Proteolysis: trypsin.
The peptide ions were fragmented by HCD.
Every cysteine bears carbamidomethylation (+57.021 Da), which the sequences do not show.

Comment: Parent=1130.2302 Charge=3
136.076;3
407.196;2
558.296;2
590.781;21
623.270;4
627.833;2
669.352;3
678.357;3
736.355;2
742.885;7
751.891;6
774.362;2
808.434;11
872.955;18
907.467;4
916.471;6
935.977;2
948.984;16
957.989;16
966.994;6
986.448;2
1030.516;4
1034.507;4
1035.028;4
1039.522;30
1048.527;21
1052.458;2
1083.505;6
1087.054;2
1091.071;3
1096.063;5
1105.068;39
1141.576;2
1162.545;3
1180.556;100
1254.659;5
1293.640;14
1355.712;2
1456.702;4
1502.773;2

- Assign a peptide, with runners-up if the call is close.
  FSDSHNALRILTFLESTYIPPSYISEMEK
Match confidence: 0.99

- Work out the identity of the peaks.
  y3	407.196
y5	623.270
y6	736.355
y8	986.448
y9	1083.505
y10	1180.556
y10++	590.781
y11	1293.640
y12	1456.702
b10	1141.576
b11	1254.659
b11++	627.833
b12	1355.712
b12++	678.357
b13	1502.773
b13++	751.891
b14++	808.434
b15++	872.955
b16++	916.471
b17++	966.994
b18++	1048.527
b19++	1105.068
y10-H2O	1162.545
b12-H2O++	669.352
b13-H2O++	742.885
b16-H2O++	907.467
b17-H2O++	957.989
b18-H2O++	1039.522
b19-H2O++	1096.063
internal PPSYI	558.296
immonium Y	136.076

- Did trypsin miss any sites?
  1 (after R9).